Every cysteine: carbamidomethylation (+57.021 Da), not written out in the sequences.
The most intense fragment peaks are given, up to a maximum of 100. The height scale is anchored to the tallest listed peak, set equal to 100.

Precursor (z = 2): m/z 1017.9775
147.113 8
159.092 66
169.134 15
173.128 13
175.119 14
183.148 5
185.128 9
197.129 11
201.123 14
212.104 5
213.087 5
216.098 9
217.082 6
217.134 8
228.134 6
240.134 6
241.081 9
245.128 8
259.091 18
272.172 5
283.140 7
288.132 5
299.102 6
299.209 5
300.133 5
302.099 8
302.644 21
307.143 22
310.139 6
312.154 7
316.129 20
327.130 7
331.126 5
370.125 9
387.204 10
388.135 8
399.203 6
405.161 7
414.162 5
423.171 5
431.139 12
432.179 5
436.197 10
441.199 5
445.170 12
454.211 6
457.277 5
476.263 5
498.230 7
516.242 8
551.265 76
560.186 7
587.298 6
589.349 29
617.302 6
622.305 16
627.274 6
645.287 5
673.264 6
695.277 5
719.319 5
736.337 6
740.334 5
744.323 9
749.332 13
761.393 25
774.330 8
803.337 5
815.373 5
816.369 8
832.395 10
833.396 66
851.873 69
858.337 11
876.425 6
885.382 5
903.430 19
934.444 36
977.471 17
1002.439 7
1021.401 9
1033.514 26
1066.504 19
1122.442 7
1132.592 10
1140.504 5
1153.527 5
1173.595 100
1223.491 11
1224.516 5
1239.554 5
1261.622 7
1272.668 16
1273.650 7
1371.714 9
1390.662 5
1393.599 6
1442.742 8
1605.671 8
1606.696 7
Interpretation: SLWEEEEVVTPNAPFCK (high)
PTMs: only the fixed ones | Elemental formula: C91H135N21O30S | Precursor error: +0.0 ppm | Share of listed intensity explained: 37% | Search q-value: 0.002 | Measured neutral mass: 2033.940 Da | Order not fixed by the main ion series: S1-L2, E7-V8
Assigned peaks: 147.113 [y1] | 159.092 [immonium W] | 173.128 [a2] | 201.123 [b2] | 283.140 [internal-PNA] | 307.143 [y2] | 370.125 [internal-EEE-H2O] | 387.204 [b3] | 388.135 [internal-EEE] | 405.161 [internal-PFC] | 445.170 [internal-WEE] | 454.211 [y3] | 498.230 [b4-H2O] | 516.242 [b4] | 551.265 [y4] | 622.305 [y5] | 627.274 [b5-H2O] | 645.287 [b5] | 719.319 [y6-NH3] | 736.337 [y6] | 774.330 [b6] | 816.369 [y7-NH3] | 833.396 [y7] | 934.444 [y8] | 1002.439 [b8] | 1033.514 [y9] | 1261.622 [y11] | 1390.662 [y12]

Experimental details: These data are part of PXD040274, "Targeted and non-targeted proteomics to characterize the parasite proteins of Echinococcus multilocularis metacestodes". Species: Echinococcus multilocularis. Experimental condition: material: metacestode vesicle tissue; method: nanoLC C18, Q Exactive, data-dependent label-free. Proteins were subjected to digestion with trypsin. Ions fragmented via HCD.